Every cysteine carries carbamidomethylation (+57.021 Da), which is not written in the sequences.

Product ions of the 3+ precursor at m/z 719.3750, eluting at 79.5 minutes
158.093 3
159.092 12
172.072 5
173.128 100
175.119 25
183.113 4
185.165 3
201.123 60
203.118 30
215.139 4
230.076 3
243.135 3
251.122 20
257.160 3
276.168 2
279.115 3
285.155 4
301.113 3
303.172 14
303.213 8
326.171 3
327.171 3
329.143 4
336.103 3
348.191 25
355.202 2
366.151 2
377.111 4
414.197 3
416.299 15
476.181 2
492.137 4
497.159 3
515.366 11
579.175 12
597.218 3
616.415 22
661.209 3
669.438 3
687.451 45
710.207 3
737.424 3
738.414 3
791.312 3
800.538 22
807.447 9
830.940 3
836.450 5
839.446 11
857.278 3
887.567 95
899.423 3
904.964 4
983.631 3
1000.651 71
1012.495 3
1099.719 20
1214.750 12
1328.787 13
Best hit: SLFMSDMN(deam)DVKSIATVIKR
Chance of being right: 75%
Precursor neutral mass: 2155.103 Da
Peak labels:
a2 173.128
y8 887.567
b2 201.123
y6 687.451
y1 175.119
b3 348.191
y5 616.415
y7 800.538
FM-CO internal 251.122
y3 416.299
y15++ 839.446
y4 515.366
y2 303.213
y16++ 904.964
b2-H2O 183.113
y15-NH3++ 830.940
FM internal 279.115
y13++ 738.414
y1-NH3 158.093
y6-H2O 669.438
FMS internal 366.151

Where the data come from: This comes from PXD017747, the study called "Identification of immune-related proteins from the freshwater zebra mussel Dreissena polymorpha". Sample: Dreissena polymorpha. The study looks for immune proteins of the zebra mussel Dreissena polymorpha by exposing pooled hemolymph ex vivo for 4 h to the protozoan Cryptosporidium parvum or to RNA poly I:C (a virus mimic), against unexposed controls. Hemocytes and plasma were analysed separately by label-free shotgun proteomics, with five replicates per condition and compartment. The peptides result from digestion with trypsin. Acquisition was done on Q Exactive HF.